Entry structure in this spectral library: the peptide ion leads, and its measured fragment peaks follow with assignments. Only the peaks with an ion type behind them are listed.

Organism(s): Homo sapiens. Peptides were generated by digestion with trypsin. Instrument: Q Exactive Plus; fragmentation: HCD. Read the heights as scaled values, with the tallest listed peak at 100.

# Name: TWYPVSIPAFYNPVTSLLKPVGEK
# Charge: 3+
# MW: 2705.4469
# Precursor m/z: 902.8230
# | m/e | Abund | ion
1 | 136.076 | 20 | immonium Y
2 | 169.097 | 3 | int PA
3 | 169.134 | 11 | int PV-CO
4 | 197.129 | 12 | int PV
5 | 260.139 | 52 | a2
6 | 266.150 | 14 | int PVS-H2O
7 | 284.160 | 21 | int PVS
8 | 288.134 | 100 | b2
9 | 298.178 | 4 | int SIP
10 | 316.166 | 8 | int PAF
11 | 333.178 | 3 | y3
12 | 360.191 | 4 | int YPV
13 | 397.245 | 11 | int PVSI
14 | 447.224 | 5 | int YPVS
15 | 451.196 | 14 | b3
16 | 529.297 | 29 | y5
17 | 548.254 | 3 | b4
18 | 593.268 | 9 | int PAFYN
19 | 634.388 | 4 | y12(2+)
20 | 657.395 | 6 | y6
21 | 770.474 | 6 | y7
22 | 807.116 | 7 | y22(3+)
23 | 829.423 | 5 | b7-H2O
24 | 846.472 | 3 | y15(2+)
25 | 922.015 | 3 | y17-NH3(2+)
26 | 922.511 | 6 | y17-NH3(2+) isotope
27 | 930.517 | 89 | y17(2+)
28 | 970.593 | 7 | y9
29 | 987.054 | 9 | y18(2+)
30 | 1030.580 | 13 | y19(2+)
31 | 1071.641 | 13 | y10
32 | 1080.101 | 5 | y20(2+)
33 | 1120.143 | 4 | y21-NH3(2+)
34 | 1128.645 | 42 | y21(2+)
35 | 1210.176 | 6 | y22(2+)
36 | 1267.757 | 30 | y12
37 | 1381.799 | 12 | y13
38 | 1544.887 | 8 | y14
39 | 1860.033 | 23 | y17
END
Match confidence: 99%